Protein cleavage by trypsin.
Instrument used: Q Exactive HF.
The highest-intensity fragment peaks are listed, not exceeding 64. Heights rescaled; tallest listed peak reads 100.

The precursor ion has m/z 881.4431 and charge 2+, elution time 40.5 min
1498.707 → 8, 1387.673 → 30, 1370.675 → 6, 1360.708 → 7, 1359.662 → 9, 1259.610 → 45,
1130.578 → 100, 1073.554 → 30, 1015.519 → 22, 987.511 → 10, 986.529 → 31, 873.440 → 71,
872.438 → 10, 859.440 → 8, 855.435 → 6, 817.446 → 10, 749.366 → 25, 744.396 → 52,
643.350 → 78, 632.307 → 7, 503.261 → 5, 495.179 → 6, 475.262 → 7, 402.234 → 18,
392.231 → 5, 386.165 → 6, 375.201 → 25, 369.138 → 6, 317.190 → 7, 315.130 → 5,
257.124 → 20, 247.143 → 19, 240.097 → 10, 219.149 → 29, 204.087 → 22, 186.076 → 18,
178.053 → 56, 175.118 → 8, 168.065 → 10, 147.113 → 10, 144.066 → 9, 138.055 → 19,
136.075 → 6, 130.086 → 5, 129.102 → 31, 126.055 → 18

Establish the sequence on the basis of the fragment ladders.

The precursor ion (m/z 881.4431, charge 2+) has a neutral mass of 1760.872 Da.

y series, C-terminal residue first, counted from water plus a proton (19.018):
y1 175.118: +156.100 = R
y3 317.190: +142.072 = perhaps A + A
y5 475.262: +158.072 = perhaps A + S, or G + T (order unknown)
y7 643.350: +168.088 = perhaps A + P (order unknown)
y8 744.396: +101.046 = T
y9 873.440: +129.044 = E
y10 986.529: +113.089 = L/I
y11 1073.554: +87.025 = S
y12 1130.578: +57.024 = G
y13 1259.610: +129.032 = E
y14 1387.673: +128.063 = Q
From the final y ion to the whole peptide (MH+): 374.21 = an unassigned stretch

b series, N-terminal residue first, counted from a proton (1.007):
b2 247.143: +246.136 = perhaps F + V (order unknown)
b3 375.201: +128.058 = Q
b4 503.261: +128.060 = Q
b5 632.307: +129.046 = E

From these steps alone: [246.136 Da]QQEGSLET[168.088 Da][158.072 Da][142.072 Da]R. Read L as L or I.

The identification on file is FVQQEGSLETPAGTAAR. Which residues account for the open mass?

246.136: FV, 246.137 by calculation
168.088: PA, 168.090 by calculation
158.072: GT, 158.069 by calculation
142.072: AA, 142.074 by calculation
Its calculated mass is 1760.869 Da, and the precursor gives 1760.872.

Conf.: confident, 99%
Annotation:
m/z 175.118: y1
m/z 219.149: a2
m/z 247.143: b2
m/z 257.124: QQ internal
m/z 315.130: QEG internal
m/z 317.190: y3
m/z 375.201: b3
m/z 386.165: QQE internal
m/z 475.262: y5
m/z 503.261: b4
m/z 632.307: b5
m/z 643.350: y7
m/z 744.396: y8
m/z 749.366: y15-H2O++
m/z 855.435: y9-H2O
m/z 872.438: parent-H2O++
m/z 873.440: y9
m/z 986.529: y10
m/z 1073.554: y11
m/z 1130.578: y12
m/z 1259.610: y13
m/z 1387.673: y14
m/z 1498.707: b15-H2O